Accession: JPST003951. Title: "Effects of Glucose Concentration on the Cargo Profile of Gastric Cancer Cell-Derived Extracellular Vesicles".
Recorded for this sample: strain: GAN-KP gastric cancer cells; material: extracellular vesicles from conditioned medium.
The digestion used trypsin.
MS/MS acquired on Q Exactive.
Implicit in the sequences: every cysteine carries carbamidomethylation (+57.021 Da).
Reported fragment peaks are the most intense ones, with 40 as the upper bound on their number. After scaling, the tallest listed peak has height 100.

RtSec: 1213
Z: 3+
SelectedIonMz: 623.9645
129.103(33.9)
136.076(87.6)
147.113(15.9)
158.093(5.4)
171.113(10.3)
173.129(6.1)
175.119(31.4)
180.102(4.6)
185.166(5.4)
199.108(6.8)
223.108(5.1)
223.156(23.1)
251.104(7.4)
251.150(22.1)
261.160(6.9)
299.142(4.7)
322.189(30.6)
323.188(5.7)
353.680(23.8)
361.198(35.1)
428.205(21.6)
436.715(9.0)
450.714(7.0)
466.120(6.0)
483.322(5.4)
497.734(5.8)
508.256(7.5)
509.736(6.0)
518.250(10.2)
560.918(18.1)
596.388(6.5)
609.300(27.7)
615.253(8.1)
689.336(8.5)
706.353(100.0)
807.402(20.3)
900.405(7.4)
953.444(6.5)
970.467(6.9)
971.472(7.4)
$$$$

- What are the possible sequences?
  {"HIKENDYYTPTGEFR": "almost certain"}

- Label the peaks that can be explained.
  136.076 → Imm-Y
158.093 → y1-NH3
171.113 → int(TP-CO)
175.119 → y1
199.108 → int(TP)
223.156 → a2
251.150 → b2
322.189 → y2
353.680 → y6 2+
450.714 → b7 2+
508.256 → y4
609.300 → y5
706.353 → y6
807.402 → y7
953.444 → y8-NH3
970.467 → y8
971.472 → y8 iso1

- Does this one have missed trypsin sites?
  1 skipped, after K3.